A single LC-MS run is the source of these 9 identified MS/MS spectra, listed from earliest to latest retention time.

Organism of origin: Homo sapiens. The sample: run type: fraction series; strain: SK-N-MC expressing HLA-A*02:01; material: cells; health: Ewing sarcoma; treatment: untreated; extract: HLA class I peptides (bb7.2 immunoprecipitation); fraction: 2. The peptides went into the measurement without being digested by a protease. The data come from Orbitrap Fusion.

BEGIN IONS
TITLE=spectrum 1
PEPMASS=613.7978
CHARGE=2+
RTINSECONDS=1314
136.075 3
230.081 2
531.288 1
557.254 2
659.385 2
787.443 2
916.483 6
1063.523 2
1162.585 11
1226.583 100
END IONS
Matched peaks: 136.08 imm Y; 531.29 y4; 659.39 y5; 787.44 y6; 916.48 y7; 1063.52 y8; 1226.58 p
Candidate: YM[+15.9949]EQKNERL (90%)
Elemental formula: C51H83N15O18S
Precursor error: +4.0 ppm
Observed mass: 1225.581 Da

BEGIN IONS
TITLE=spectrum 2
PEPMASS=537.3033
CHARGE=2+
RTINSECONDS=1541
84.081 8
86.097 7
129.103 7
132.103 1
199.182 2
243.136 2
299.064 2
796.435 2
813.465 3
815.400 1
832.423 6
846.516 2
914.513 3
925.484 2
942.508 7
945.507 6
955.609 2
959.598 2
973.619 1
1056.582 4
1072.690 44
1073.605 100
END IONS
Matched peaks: 84.08 imm K-NH3; 86.10 imm L/I; 132.10 y1; 243.14 y2-H2O; 796.44 b7-NH3; 813.47 b7; 815.40 y7-NH3; 832.42 y7; 914.51 a8; 925.48 b8-NH3; 942.51 b8; 945.51 y8; 1073.61 p
Candidate: KLARESQEL (99%)
Elemental formula: C45H80N14O16
Precursor error: +4.1 ppm
Observed mass: 1072.592 Da

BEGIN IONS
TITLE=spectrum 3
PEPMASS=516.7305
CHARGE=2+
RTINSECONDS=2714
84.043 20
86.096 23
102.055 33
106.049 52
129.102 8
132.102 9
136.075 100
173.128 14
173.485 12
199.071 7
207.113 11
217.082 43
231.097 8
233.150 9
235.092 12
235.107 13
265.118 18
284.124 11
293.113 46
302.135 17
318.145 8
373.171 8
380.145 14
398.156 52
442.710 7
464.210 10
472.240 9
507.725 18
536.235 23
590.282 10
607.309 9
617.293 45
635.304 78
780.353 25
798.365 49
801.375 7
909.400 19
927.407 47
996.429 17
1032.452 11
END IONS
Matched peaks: 102.06 imm E; 106.05 y1; 136.08 imm Y; 207.11 a2; 217.08 y2-H2O; 231.10 TE internal; 235.09 y2; 235.11 b2; 265.12 YE-CO internal; 284.12 ATE-H2O internal; 293.11 YE internal; 302.14 ATE internal; 318.15 b3-H2O; 373.17 ATEA internal; 380.15 y3-H2O; 398.16 y3; 507.73 p-H2O 2+; 536.24 b5; 607.31 a6; 617.29 b6-H2O; 635.30 b6; 780.35 b7-H2O; 798.37 b7; 909.40 b8-H2O; 927.41 b8; 1032.45 p
Candidate: YATEAVYES (99%)
Elemental formula: C46H65N9O18
Precursor error: +1.6 ppm
Observed mass: 1031.446 Da

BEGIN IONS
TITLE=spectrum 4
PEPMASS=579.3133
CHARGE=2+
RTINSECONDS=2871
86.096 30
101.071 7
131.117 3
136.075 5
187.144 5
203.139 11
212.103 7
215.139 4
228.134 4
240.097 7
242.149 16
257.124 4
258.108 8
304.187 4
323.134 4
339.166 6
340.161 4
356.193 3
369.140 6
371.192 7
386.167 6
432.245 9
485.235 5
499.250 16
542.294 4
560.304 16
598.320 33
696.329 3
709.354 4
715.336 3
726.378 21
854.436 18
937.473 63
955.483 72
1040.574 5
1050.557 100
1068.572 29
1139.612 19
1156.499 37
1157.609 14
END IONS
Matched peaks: 86.10 imm L/I; 101.07 imm Q; 187.14 TL-CO internal; 203.14 y2; 215.14 TL internal; 228.13 QV internal; 240.10 QE-H2O internal; 242.15 b2; 257.12 QQ internal; 258.11 QE internal; 304.19 y3; 356.19 QVQ internal; 371.19 b3; 386.17 QEQ internal; 432.25 y4; 485.24 QEQV internal; 499.25 b4; 542.29 y5-H2O; 560.30 y5; 598.32 b5; 709.35 b6-NH3; 726.38 b6; 854.44 b7; 937.47 b8-H2O; 955.48 b8; 1040.57 a9; 1050.56 b9-H2O; 1068.57 b9; 1157.61 p
Candidate: IQEQVQQTLA (99%)
Elemental formula: C49H84N14O18
Precursor error: +2.8 ppm
Observed mass: 1156.612 Da

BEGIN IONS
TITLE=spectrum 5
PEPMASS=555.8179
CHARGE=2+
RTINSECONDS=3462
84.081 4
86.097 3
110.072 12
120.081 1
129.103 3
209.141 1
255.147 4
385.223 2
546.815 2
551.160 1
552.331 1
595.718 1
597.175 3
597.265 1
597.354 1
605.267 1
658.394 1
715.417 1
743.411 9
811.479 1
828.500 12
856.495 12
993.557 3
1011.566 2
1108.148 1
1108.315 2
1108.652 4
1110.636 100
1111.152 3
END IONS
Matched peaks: 86.10 imm L/I; 110.07 imm H; 255.15 y2; 385.22 b3; 546.82 p-H2O 2+; 715.42 a7; 743.41 b7; 828.50 a8; 856.50 b8; 993.56 b9; 1110.64 p
Candidate: RLDSTLGIHV (90%)
Elemental formula: C48H83N15O15
Precursor error: +1.7 ppm
Observed mass: 1109.621 Da

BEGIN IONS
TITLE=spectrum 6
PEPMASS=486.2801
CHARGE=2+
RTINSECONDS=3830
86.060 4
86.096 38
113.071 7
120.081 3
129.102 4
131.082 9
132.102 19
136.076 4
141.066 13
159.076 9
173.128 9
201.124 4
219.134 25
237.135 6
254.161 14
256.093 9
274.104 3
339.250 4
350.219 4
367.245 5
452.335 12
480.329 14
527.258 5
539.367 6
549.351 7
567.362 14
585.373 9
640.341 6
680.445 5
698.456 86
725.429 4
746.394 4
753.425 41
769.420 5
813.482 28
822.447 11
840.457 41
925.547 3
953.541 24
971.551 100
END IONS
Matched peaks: 86.10 imm L/I; 131.08 a2; 132.10 y1; 141.07 b2-H2O; 159.08 b2; 201.12 y2-H2O; 219.13 y2; 254.16 PR internal; 256.09 b3-H2O; 274.10 b3; 367.25 PRI internal; 480.33 PRIL internal; 527.26 b5; 567.36 PRILS internal; 640.34 b6; 680.45 y6-H2O; 698.46 y6; 725.43 a7; 753.43 b7; 813.48 y7; 822.45 b8-H2O; 840.46 b8; 971.55 p
Candidate: GTDPRILSI (99%)
Elemental formula: C42H74N12O14
Precursor error: +0.9 ppm
Observed mass: 970.546 Da

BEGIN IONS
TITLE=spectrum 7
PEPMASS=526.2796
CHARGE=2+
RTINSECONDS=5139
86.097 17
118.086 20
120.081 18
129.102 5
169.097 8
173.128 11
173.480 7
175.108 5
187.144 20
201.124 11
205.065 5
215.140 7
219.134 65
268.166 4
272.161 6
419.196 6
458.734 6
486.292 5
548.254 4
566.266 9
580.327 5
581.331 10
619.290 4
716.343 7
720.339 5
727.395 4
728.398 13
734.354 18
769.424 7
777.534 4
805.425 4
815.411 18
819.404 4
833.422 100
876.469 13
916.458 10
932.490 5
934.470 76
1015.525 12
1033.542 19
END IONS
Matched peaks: 86.10 imm L/I; 118.09 y1; 120.08 imm F; 169.10 PA internal; 187.14 a2; 201.12 y2-H2O; 205.07 GM[+15.9949] internal; 215.14 b2; 219.13 y2; 268.17 PAV internal; 272.16 b3; 419.20 b4; 486.29 y5; 548.25 b5-H2O; 566.27 b5; 716.34 b7-H2O; 734.35 b7; 769.42 b8-CH4SO; 805.43 a8; 815.41 b8-H2O; 819.40 y8-H2O; 833.42 b8; 916.46 b9-H2O; 932.49 y9-H2O; 934.47 b9
Candidate: TIGM[+15.9949]FPAVTV (99%)
Elemental formula: C48H78N10O14S
Precursor error: +2.5 ppm
Observed mass: 1050.545 Da

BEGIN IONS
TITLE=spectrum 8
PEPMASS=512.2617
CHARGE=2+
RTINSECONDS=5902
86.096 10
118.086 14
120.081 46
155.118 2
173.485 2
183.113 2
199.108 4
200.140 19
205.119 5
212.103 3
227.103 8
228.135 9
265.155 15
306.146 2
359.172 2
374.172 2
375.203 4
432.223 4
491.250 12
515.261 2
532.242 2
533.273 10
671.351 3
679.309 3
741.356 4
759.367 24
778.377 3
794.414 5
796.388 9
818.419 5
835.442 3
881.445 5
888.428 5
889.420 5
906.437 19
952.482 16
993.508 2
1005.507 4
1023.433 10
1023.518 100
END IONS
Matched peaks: 86.10 imm L/I; 118.09 y1; 120.08 imm F; 199.11 TP internal; 200.14 a2; 227.10 PE internal; 228.14 b2; 265.16 y2; 306.15 FGT internal; 374.17 PEF internal; 375.20 b3; 432.22 b4; 491.25 y4; 515.26 b5-H2O; 533.27 b5; 741.36 b7-H2O; 759.37 b7; 778.38 y7-H2O; 796.39 y7; 888.43 b8-H2O; 906.44 b8; 1023.52 p
Candidate: NIFGTPEFV (99%)
Elemental formula: C49H70N10O14
Precursor error: +1.5 ppm
Observed mass: 1022.509 Da

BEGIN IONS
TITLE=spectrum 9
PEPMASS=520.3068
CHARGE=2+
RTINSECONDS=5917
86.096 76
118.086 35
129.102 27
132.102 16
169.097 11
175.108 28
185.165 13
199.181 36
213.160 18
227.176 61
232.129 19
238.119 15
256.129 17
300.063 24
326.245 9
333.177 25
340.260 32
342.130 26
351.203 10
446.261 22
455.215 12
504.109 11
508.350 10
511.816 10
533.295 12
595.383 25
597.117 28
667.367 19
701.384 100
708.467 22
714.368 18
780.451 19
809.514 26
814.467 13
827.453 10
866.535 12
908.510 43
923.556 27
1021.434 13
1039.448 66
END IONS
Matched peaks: 86.10 imm L/I; 132.10 y1; 185.17 a2; 213.16 b2; 326.25 b3; 342.13 PED internal; 455.22 LPED internal; 667.37 b6; 714.37 y6; 780.45 b7; 827.45 y7; 908.51 b8
Candidate: IVLPEDLQL (99%)
Elemental formula: C48H82N10O15
Precursor error: +2.8 ppm
Observed mass: 1038.599 Da
Probably co-isolated: LLLPASLTGGV/2 at m/z 520.82, with 118.09 y1; 175.11 y2; 227.18 b2; 232.13 y3; 333.18 y4; 340.26 b3; 446.26 y5; 508.35 b5; 533.30 y6; 595.38 b6; 701.38 y8; 708.47 b7; 809.51 b8; 814.47 y9; 866.54 b9; 923.56 b10